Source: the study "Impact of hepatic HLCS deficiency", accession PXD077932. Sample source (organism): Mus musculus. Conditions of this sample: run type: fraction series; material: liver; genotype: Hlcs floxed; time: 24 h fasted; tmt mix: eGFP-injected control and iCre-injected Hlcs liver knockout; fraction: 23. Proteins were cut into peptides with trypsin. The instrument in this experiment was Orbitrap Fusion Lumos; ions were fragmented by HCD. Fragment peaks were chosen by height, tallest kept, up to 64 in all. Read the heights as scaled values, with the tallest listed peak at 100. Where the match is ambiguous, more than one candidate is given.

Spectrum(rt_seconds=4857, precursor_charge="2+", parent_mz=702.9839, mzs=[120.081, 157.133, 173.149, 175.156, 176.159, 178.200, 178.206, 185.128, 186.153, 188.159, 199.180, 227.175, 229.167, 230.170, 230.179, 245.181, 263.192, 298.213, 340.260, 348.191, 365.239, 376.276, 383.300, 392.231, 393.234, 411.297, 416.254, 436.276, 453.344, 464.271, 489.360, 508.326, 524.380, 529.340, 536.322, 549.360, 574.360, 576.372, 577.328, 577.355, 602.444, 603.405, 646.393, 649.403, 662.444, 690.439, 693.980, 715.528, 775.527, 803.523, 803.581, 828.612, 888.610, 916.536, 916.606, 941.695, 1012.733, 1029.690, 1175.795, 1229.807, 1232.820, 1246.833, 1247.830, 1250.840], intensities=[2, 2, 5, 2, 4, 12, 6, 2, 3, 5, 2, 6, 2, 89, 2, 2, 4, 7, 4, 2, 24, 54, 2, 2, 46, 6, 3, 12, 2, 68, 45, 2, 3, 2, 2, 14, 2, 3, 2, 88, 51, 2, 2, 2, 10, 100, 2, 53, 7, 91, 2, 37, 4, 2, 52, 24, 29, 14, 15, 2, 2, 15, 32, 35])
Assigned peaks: internal AI-CO (157.13); internal AI (185.13); internal IL-CO (199.18); internal IL (227.18); whole tag (230.17); internal AIL (298.21); internal ILL (340.26); a(1) (365.24); y(1) (376.28); b(1) (393.23); internal AILL (411.30); a(2) (436.28); internal ILLL (453.34); b(2) (464.27); y(2) (489.36); a(3) (549.36); b(3) (577.36); y(3) (602.44); a(4) (662.44); b(4) (690.44); p-H2O 2+ (693.98); y(4) (715.53); a(5) (775.53); b(5) (803.52); y(5) (828.61); a(6) (888.61); b(6) (916.61); y(6) (941.70); y(7) (1012.73); b(7) (1029.69)
Proposed sequence: (tmt)-YAILLLLK(tmt)
Confidence: 0.50
Not ruled out: (tmt)-YALLLLLK(tmt) - 0.50
Leucine and isoleucine cannot be told apart here.